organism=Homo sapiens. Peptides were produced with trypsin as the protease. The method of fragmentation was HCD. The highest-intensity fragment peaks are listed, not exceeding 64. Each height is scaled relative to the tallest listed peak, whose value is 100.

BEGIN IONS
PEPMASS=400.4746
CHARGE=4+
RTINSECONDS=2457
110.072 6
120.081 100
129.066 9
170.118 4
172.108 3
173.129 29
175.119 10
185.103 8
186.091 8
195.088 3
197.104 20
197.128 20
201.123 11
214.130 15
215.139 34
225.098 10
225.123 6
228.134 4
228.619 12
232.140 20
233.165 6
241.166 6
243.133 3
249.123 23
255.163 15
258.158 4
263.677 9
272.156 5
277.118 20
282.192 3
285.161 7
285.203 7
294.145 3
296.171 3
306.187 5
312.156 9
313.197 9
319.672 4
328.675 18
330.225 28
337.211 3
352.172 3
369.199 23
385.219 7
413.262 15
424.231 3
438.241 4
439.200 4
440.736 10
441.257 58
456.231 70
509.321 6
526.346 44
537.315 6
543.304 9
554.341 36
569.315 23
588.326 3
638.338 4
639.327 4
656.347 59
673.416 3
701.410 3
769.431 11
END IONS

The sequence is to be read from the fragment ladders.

For precursor m/z 400.4746 and charge 4+: neutral mass 1597.869 Da.

y series, C-terminal end first, starting from the mass of water plus a proton (19.018):
y1 175.119: +156.101 = R
y2 232.140: +57.021 = G
y3 369.199: +137.059 = H
y4 456.231: +87.032 = S
y5 569.315: +113.084 = L/I
y6 656.347: +87.032 = S
y7 769.431: +113.084 = L/I
The gap from the last y ion to the whole peptide (MH+) is 829.45, which corresponds to an open gap

b series read N-terminus first; origin at a proton (1.007):
b2 214.130: +213.123 = possibly G + R, or N + V (order not shown)
b3 313.197: +99.067 = V
b4 441.257: +128.060 = Q
b5 554.341: +113.084 = L/I
b6 701.410: +147.069 = F

Across the two ladders, b 701.410 to the complement of y 769.431: 129.04 = E

These singly charged ions give only part of the sequence: [gap 213.123]VQLFELSLSHGR. Mass does not tell L from I, so L stands for either.

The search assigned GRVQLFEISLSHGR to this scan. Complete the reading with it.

213.123 Da is GR, whose residues add up to 213.123.
Peptide mass: 1597.869 Da (calculated).

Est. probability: 0.99
Annotation:
  120.081 immonium F
  456.231 y4
  656.347 y6
  441.257 b4
  526.346 a5
  554.341 b5
  215.139 internal EI-CO
  173.129 internal IS-CO
  569.315 y5
  249.123 internal FE-CO
  369.199 y3
  197.104 b2-NH3
  277.118 internal FE
  232.140 y2
  328.675 y6++
  413.262 a4
  214.130 b2
  228.619 y4++
  201.123 internal IS
  769.431 y7
  225.098 internal SH
  440.736 y8-H2O++
  175.119 y1
  313.197 b3
  185.103 y3++
  385.219 y7++
  285.161 y5++
  285.203 a3
  225.123 internal EI-H2O
  110.072 immonium H
  537.315 b5-NH3
  228.134 internal VQ
  638.338 y6-H2O
  319.672 y6-H2O++
  639.327 y6-NH3
  439.200 y4-NH3
  195.088 internal HG
  352.172 y3-NH3
  701.410 b6
  243.133 internal EI
  296.171 b3-NH3
  424.231 b4-NH3
  673.416 a6